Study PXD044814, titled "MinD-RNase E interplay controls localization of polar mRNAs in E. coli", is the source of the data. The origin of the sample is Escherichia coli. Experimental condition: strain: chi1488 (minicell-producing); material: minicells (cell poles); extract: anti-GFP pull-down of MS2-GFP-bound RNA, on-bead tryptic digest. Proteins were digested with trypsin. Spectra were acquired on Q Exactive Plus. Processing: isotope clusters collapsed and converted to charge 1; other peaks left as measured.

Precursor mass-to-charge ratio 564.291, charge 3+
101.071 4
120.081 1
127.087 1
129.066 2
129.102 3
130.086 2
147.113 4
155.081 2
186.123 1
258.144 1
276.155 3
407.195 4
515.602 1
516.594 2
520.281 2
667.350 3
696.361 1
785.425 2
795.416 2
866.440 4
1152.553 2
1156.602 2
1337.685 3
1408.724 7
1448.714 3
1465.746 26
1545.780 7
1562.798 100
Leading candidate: GAPGAGKGTQAQFIMEK
How sure: very high
Molecular formula: C73H119N21O23S
Calculated mass: 1689.8508 Da
Intensity explained: 94%
Bonds covered: 10 of 16
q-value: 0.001
Precursor neutral mass: 1689.851 Da
Peptide ends: one end was not made by the enzyme
Order taken from the database: G1-A2, G6-Q10, A11-Q12
Explained peaks:
mz,ion
1562.798,y15
1465.746,y14
1545.780,y15-NH3
1408.724,y13
866.440,y7
147.113,y1
101.071,a2
407.195,y3
129.102,y1-H2O
1337.685,y12
667.350,y5
1448.714,y14-NH3
276.155,y2
155.081,internal-PG
129.066,b2
520.281,y4
130.086,y1-NH3
120.081,Imm-F
186.123,internal-GK
258.144,y2-H2O
127.087,internal-PG-CO